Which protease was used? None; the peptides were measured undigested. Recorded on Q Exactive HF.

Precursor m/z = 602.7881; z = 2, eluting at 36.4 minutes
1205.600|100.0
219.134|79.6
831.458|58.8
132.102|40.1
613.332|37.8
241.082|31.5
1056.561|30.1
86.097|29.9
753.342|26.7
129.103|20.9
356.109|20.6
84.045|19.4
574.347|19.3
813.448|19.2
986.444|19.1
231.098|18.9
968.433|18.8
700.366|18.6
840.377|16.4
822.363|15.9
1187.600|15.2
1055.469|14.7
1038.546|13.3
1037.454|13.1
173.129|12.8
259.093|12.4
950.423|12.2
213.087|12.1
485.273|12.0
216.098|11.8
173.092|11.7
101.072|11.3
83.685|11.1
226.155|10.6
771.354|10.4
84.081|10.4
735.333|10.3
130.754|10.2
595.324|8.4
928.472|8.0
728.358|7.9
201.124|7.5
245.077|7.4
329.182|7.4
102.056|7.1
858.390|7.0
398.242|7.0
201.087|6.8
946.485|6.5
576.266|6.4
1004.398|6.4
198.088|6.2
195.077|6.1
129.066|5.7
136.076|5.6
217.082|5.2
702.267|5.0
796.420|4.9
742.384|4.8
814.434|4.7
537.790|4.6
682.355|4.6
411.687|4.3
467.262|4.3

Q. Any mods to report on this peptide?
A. Negative.

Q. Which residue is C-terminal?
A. L/I = leucine or isoleucine.

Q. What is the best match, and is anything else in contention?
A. EEDPKTASQSL - 99%

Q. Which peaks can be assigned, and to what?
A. 84.045 -> E-H2O immonium, 84.081 -> K-NH3 immonium, 86.097 -> L/I immonium, 101.072 -> Q immonium, 102.056 -> a1, 132.102 -> y1, 173.092 -> TA internal, 198.088 -> SQ-H2O internal, 201.124 -> y2-H2O, 213.087 -> DP internal, 216.098 -> SQ internal, 217.082 -> ED-CO internal, 219.134 -> y2, 226.155 -> PK internal, 231.098 -> a2, 241.082 -> b2-H2O, 245.077 -> ED internal, 259.093 -> b2, 329.182 -> y3-H2O, 356.109 -> b3-H2O, 398.242 -> PKTA internal, 485.273 -> PKTAS internal, 613.332 -> PKTASQ internal, 753.342 -> b7-H2O, 771.354 -> b7, 813.448 -> y8-H2O, 814.434 -> y8-NH3, 831.458 -> y8, 840.377 -> b8-H2O, 858.390 -> b8, 928.472 -> y9-H2O, 946.485 -> y9, 968.433 -> b9-H2O, 986.444 -> b9, 1055.469 -> b10-H2O

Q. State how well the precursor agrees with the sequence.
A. Computed m/z 602.7882, giving -0.2 ppm error.

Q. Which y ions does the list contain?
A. y1, y2, y8 and y9.